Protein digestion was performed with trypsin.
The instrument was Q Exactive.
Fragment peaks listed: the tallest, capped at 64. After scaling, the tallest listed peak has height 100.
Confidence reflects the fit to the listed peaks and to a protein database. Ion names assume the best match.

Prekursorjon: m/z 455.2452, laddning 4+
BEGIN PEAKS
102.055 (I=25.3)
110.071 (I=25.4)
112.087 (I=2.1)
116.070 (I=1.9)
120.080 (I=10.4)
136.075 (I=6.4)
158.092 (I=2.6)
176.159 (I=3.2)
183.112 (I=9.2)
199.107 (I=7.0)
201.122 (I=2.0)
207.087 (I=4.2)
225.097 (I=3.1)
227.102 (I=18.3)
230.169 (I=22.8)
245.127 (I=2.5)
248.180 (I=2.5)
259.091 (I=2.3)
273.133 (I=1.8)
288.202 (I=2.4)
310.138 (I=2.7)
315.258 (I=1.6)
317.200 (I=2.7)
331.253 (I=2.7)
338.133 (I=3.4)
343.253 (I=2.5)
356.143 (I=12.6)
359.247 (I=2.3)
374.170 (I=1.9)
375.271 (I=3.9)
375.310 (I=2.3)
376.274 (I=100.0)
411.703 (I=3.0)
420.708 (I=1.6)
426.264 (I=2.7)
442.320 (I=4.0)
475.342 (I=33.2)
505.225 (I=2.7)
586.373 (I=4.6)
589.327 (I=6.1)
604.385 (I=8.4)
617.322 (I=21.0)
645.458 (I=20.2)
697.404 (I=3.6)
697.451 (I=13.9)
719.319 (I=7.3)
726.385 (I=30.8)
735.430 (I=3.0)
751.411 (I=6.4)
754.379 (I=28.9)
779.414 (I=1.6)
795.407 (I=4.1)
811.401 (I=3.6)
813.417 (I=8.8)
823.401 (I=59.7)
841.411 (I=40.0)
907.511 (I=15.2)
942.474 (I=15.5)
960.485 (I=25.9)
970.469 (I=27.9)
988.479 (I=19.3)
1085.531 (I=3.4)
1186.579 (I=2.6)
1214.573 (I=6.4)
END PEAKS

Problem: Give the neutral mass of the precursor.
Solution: 1816.952 Da, from (m/z − 1.00728) × 4.

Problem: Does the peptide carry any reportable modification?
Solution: Yes, the peptide is modified: a TMT 6/10/11-plex tag on the N-terminus and a TMT 6/10/11-plex tag on K11.

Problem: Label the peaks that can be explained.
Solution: 376.274 -> y1; 475.342 -> y2; 604.385 -> y3; 317.200 -> b1; 617.322 -> b3; 754.379 -> b4; 841.411 -> b5; 988.479 -> b6; 1085.531 -> b7; 1214.573 -> b8; 359.247 -> y1-NH3; 586.373 -> y3-H2O; 823.401 -> b5-H2O; 970.469 -> b6-H2O; 426.264 -> a2; 589.327 -> a3; 726.385 -> a4; 813.417 -> a5; 960.485 -> a6; 1186.579 -> a8; 199.107 -> PE-CO internal; 207.087 -> HS-H2O internal; 225.097 -> HS internal; 227.102 -> PE internal; 245.127 -> FP internal; 259.091 -> EE internal; 338.133 -> PEE-H2O internal; 356.143 -> PEE internal; 374.170 -> FPE internal; 102.055 -> immonium E; 110.071 -> immonium H; 120.080 -> immonium F; 136.075 -> immonium Y; 230.169 -> cleaved tag

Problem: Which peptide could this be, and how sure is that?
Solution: (tmt)-SHYHSFPEEVK(tmt) (0.99)